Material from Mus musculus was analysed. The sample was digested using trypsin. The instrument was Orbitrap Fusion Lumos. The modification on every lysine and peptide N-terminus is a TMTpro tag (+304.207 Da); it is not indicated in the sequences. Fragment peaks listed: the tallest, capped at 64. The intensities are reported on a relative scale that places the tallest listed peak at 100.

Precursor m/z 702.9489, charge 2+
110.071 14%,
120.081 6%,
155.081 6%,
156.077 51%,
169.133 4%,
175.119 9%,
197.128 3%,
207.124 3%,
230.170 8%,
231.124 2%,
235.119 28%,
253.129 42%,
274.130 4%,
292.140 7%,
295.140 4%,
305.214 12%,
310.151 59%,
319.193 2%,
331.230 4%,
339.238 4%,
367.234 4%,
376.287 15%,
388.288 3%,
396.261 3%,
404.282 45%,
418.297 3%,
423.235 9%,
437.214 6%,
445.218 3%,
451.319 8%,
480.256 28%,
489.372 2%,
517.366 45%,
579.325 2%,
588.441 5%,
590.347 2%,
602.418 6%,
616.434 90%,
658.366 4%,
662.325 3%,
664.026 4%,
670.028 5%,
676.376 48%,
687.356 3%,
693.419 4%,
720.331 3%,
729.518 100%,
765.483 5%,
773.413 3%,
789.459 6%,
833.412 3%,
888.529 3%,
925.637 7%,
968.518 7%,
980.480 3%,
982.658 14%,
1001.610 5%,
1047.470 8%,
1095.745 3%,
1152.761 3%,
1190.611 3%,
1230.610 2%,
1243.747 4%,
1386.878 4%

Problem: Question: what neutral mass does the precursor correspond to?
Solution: 1403.883 Da, which is the difference m/z − 1.00728 multiplied by 2.

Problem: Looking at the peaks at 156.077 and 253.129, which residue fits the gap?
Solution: The spacing of 97.052 matches proline (P), whose residue mass is 97.053.

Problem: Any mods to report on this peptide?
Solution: Nope.

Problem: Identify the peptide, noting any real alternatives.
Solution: {"VIVIPVGIGPH": "firm"}

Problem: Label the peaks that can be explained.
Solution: b4 = 729.518, b3 = 616.434, y3 = 310.151, y1 = 156.077, y7 = 676.376, b1 = 404.282, b2 = 517.366, y2 = 253.129, y2-H2O = 235.119, y5 = 480.256, a1 = 376.287, H immonium = 110.071, b7 = 982.658, cleaved tag = 305.214, y4 = 423.235, b6 = 925.637, y3-H2O = 292.140, y8 = 789.459, GP internal = 155.081, y10 = 1001.610, a3 = 588.441, PV-CO internal = 169.133, IPVG internal = 367.234, b8 = 1095.745, b9 = 1152.761, y9 = 888.529, PV internal = 197.128, a2 = 489.372, y6 = 579.325